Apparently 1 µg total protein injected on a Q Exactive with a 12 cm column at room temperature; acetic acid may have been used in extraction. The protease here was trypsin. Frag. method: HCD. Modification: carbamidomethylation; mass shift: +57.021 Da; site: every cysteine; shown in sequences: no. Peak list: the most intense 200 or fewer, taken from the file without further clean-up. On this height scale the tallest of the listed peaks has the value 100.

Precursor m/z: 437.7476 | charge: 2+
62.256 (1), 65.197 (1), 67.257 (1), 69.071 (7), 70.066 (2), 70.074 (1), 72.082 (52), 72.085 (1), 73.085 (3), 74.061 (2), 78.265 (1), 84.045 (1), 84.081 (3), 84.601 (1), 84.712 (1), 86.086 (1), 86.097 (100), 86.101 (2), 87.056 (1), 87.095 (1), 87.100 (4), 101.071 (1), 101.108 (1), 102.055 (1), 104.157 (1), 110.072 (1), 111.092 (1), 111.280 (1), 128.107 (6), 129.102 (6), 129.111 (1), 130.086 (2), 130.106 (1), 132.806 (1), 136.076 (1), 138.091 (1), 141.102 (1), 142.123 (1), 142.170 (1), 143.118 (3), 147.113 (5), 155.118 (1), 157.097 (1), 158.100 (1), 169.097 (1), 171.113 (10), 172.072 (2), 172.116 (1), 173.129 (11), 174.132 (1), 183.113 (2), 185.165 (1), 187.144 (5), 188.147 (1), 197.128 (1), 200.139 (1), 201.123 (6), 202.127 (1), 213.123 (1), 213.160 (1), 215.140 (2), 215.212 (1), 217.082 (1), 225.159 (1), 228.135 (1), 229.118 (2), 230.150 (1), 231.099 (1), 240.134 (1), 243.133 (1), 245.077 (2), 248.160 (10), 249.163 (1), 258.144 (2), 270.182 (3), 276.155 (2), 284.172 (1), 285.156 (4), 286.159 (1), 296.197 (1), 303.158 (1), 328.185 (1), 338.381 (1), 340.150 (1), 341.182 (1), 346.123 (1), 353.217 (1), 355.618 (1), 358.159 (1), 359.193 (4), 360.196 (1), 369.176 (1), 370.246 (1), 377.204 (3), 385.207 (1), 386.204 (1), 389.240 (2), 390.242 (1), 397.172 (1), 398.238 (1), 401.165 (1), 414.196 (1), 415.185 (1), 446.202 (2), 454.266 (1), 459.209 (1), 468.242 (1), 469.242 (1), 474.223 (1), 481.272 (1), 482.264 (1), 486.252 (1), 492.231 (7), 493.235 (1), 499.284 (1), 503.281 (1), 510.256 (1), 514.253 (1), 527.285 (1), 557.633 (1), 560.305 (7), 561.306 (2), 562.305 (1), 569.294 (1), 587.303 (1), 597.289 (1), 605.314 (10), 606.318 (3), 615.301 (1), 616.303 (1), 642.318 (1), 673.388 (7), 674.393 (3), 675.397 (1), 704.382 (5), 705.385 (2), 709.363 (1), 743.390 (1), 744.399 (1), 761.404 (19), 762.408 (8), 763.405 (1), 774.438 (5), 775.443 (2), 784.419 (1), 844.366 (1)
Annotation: 147.11 -> y_1+ +K; 248.16 -> y_2+ +T; 377.20 -> y_3+ +E; 492.23 -> y_4+ +D; 605.31 -> y_5+ +L; 303.16 -> y_5++; 704.38 -> y_6+ +V; 761.40 -> y_7+ +G; 171.11 -> b_2+ +IG; 270.18 -> b_3+ +V; 129.10 -> y_1-H2O+; 130.09 -> y_1-NH3+; 230.15 -> y_2-H2O+; 359.19 -> y_3-H2O+; 474.22 -> y_4-H2O+; 587.30 -> y_5-H2O+; 743.39 -> y_7-H2O+; 143.12 -> a_2+; 157.10 -> internal GV; 185.17 -> internal VL-CO; 213.16 -> internal VL; 217.08 -> internal DE-CO; 229.12 -> internal LD; 231.10 -> internal ET; 245.08 -> internal DE; 328.19 -> internal VLD; 340.15 -> internal LDE-H2O; 346.12 -> internal DET; 358.16 -> internal LDE; 385.21 -> internal GVLD; 459.21 -> internal LDET; 72.08 -> V immonium; 74.06 -> T immonium; 84.05 -> E-H2O immonium; 84.08 -> K-NH3 immonium; 86.10 -> L/I immonium; 101.11 -> K immonium; 102.06 -> E immonium; 73.09 -> V immonium isotope; 130.11 -> y_1-H2O+ isotope; 158.10 -> internal GV isotope; 172.12 -> b_2+ isotope; 249.16 -> y_2+ isotope; 360.20 -> y_3-H2O+ isotope; 493.24 -> y_4+ isotope; 606.32 -> y_5+ isotope; 705.39 -> y_6+ isotope; 744.40 -> y_7-H2O+ isotope; 762.41 -> y_7+ isotope; 763.41 -> y_7+ 2nd isotope
Match: IGVLDETK
Certainty: 0.99
Alternative assignments: none found
Precursor mass error: -0.1 ppm
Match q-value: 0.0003
Apparently also in the isolation window: VTIGNLEK, 2+, precursor 437.26. Ions: 201.12 -> b_2+; 276.16 -> y_2+; 389.24 -> y_3+; 503.28 -> y_4+; 560.31 -> y_5+; 673.39 -> y_6+; 774.44 -> y_7+